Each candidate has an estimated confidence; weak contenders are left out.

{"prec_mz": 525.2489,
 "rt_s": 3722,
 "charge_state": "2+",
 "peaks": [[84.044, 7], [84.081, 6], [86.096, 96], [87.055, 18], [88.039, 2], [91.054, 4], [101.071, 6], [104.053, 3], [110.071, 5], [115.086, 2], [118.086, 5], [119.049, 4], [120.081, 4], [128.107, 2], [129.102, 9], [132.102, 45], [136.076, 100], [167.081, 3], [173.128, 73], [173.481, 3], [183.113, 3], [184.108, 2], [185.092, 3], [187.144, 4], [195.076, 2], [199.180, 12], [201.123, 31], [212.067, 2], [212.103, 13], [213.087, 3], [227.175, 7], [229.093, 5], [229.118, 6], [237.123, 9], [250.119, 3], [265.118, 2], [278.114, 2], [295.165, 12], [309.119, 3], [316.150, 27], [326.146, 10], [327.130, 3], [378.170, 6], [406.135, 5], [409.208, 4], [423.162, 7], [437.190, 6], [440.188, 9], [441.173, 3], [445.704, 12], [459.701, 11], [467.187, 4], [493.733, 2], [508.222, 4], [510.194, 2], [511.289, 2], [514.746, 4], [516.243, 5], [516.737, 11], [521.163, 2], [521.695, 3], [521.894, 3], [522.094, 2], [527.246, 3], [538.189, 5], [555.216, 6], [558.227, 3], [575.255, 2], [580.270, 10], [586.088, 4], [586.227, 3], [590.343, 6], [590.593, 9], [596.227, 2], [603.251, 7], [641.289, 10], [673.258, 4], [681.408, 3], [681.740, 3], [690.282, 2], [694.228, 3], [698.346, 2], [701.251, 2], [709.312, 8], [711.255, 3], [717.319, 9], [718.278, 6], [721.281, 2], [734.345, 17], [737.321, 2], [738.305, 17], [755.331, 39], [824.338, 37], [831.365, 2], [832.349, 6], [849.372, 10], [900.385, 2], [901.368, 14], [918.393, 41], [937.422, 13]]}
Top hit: SLDPNNNYI, 99%
Modified residues: none; Chemical formula: C45H68N12O17; Mass error: +0.7 ppm; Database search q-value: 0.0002; Protein: Protocadherin Fat 4 (FAT4, Q6V0I7); Precursor neutral mass: 1048.483 Da
Fragment annotation: 132.102 -> y_1, 295.165 -> y_2, 409.208 -> y_3, 734.345 -> y_6, 849.372 -> y_7, 201.123 -> b_2, 316.150 -> b_3, 527.246 -> b_5, 641.289 -> b_6, 755.331 -> b_7, 918.393 -> b_8, 717.319 -> y_6-NH3, 831.365 -> y_7-H2O, 832.349 -> y_7-NH3, 183.113 -> b_2-H2O, 737.321 -> b_7-H2O, 738.305 -> b_7-NH3, 900.385 -> b_8-H2O, 901.368 -> b_8-NH3, 173.128 -> a_2, 516.243 -> p-H2O^2, 516.737 -> p-NH3^2, 184.108 -> int(PN-CO), 185.092 -> int(DP-CO), 212.103 -> int(PN), 213.087 -> int(DP), 229.093 -> int(NN), 229.118 -> int(LD), 250.119 -> int(NY-CO), 278.114 -> int(NY), 326.146 -> int(PNN), 327.130 -> int(DPN), 440.188 -> int(PNNN), 441.173 -> int(DPNN), 603.251 -> int(PNNNY), 86.096 -> Imm-L/I, 87.055 -> Imm-N, 88.039 -> Imm-D, 136.076 -> Imm-Y

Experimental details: Taxonomy: Homo sapiens. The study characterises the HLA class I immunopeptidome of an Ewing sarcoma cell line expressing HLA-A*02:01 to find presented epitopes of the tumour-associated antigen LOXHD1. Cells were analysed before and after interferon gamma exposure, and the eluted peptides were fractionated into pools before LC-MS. Sample details: run type: fraction series; strain: SK-N-MC expressing HLA-A*02:01; material: cells; health: Ewing sarcoma; treatment: interferon gamma; dose: 100 IU/mL; time: 24 h; extract: HLA class I peptides (bb7.2 immunoprecipitation); fraction: 6. No protease was used to prepare these peptides. Spectra from Orbitrap Fusion, fragmentation method HCD.